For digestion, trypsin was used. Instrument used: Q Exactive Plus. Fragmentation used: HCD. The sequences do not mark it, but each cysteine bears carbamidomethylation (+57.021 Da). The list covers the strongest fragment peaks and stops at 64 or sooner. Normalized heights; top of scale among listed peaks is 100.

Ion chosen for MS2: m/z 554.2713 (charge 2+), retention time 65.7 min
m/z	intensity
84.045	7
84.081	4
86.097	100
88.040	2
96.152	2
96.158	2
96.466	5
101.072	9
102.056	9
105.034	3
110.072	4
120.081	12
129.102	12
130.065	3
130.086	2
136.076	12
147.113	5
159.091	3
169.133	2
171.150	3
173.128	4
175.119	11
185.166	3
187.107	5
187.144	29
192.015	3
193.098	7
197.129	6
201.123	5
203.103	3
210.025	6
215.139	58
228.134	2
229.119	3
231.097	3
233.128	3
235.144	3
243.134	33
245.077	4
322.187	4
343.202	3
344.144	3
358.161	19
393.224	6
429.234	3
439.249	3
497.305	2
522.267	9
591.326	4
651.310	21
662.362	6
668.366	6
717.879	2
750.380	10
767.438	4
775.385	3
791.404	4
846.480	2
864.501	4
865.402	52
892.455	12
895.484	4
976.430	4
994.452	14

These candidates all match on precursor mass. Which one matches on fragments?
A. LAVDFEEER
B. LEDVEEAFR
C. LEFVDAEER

Candidate B, LEDVEEAFR. Looking at matched b and y ions, we get 2 for A, 10 for B and 4 for C.

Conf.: near certain
Explained peaks: 84.045: immonium E-18 | 86.097: immonium L/I | 88.040: immonium D | 102.056: immonium E | 120.081: immonium F | 175.119: y1 | 201.123: internal VE-28 | 215.139: a2 | 229.119: internal VE | 243.134: b2 | 245.077: internal ED | 322.187: y2 | 344.144: internal EDV | 358.161: b3 | 393.224: y3 | 522.267: y4 | 651.310: y5 | 750.380: y6 | 865.402: y7 | 976.430: y8-18 | 994.452: y8